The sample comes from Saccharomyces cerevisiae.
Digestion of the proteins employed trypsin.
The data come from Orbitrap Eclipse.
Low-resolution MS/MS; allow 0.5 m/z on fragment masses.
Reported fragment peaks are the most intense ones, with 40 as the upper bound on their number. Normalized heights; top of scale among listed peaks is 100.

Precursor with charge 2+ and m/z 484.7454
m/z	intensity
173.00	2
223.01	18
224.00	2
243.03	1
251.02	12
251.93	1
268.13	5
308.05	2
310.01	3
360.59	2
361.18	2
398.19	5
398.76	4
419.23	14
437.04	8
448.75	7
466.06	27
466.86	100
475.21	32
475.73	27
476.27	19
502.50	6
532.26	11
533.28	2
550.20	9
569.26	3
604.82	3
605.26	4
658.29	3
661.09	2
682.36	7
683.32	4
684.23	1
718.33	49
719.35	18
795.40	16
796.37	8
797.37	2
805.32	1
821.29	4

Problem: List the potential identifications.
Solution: SYGELPFR
P(correct): 0.95

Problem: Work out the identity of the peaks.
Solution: a_2 = 223.01, b_2 = 251.02, b_3 = 308.05, y_3 = 419.23, b_4 = 437.04, parent-18^2 = 475.73, y_4 = 532.26, y_4 isotope = 533.28, b_5 = 550.20, y_6 = 718.33, y_6 isotope = 719.35

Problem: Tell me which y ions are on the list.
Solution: y3, y4 and y6.